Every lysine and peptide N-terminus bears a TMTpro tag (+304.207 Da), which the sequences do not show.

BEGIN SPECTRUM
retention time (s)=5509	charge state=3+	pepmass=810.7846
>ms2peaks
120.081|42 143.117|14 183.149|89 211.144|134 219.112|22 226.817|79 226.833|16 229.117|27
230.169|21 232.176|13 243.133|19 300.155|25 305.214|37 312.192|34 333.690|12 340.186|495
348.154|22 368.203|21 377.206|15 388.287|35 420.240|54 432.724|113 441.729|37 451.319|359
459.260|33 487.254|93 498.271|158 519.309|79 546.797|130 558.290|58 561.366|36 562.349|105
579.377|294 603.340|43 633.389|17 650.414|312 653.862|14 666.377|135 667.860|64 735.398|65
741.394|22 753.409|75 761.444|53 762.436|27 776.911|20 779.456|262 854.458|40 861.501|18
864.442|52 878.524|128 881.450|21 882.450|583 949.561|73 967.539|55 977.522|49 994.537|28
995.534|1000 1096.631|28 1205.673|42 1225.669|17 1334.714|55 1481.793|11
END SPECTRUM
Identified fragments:
  995.534 b6
  882.450 b5
  340.186 int ELP
  451.319 y1
  650.414 y3
  579.377 y2
  779.456 y4
  666.377 b3
  211.144 int LP
  878.524 y5
  562.349 y2-NH3
  487.254 int PLEF
  183.149 int LP-CO
  519.309 b2
  753.409 b4
  949.561 y6
  735.398 b4-H2O
  558.290 int PLEFA
  1334.714 b9
  967.539 a6
  420.240 b1
  761.444 y4-H2O
  864.442 b5-H2O
  977.522 b6-H2O
  1205.673 b8
  120.081 immonium F
  854.458 a5
  305.214 tag ion
  561.366 y2-H2O
  1096.631 y7
  229.117 int VE
  762.436 y4-NH3
  300.155 int AVE
  348.154 int EFA
  219.112 int FA
  243.133 int EL
  861.501 y5-NH3
  633.389 y3-NH3
  1225.669 y8
  1481.793 b10
Rank 1: DVFSELPLEFAVEAQK (almost certain)
Modified residues: only the fixed ones | Theoretical neutral mass: 2429.3339 Da | Mass error: -0.8 ppm | Intensity explained: 84% | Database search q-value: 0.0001 | Neutral mass: 2429.332 Da | Order not fixed by the main ion series: P7-L8

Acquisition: Proteins were cut into peptides with trypsin. Analysis was carried out on Orbitrap Fusion Lumos.